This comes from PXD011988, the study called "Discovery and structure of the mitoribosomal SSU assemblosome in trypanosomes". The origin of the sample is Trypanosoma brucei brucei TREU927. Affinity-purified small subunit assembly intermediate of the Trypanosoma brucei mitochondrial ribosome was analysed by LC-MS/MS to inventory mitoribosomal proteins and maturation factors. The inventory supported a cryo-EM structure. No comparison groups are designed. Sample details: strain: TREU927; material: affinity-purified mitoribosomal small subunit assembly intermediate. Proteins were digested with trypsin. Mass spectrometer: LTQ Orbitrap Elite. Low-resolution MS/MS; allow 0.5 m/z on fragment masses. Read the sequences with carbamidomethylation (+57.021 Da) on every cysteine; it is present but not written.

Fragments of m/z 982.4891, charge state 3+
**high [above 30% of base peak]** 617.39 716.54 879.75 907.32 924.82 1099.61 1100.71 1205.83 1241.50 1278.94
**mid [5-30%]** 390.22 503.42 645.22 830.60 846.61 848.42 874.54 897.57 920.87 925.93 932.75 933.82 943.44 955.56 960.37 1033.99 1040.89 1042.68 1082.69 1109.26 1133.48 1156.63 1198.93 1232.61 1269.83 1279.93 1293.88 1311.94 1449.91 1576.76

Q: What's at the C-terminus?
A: The residue is arginine (R).

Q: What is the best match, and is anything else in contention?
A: {"DYSVASGSVDTPVLDQLVGYYVNIQSR": "high, 99%"}

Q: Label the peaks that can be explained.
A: y3 +QSR = 390.22; y4 +I = 503.42; y5 +N = 617.39; y6 +V = 716.54; y7 +Y = 879.75; y8 +Y = 1042.68; y9 +G = 1099.61; y10 +V = 1198.93; y11 +L = 1311.94; y16(2+) = 932.75; y18(2+) +DT = 1040.89; y22(2+) = 1205.83; y23(2+) +A = 1241.50; b17(2+) = 874.54; b20(2+) +VGY = 1033.99; b24(2+) = 1278.94; y11-H2O = 1293.88; b9-H2O = 848.42; b24-H2O(2+) = 1269.83; b11 or y9-NH3 = 1082.69; y9 iso1 = 1100.71

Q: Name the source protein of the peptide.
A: AMP-dependent synthetase/ligase domain-containing protein (Tb06.4M18.120, Q584V5), residues 47 to 73.

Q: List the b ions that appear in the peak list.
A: b17, b20 and b24.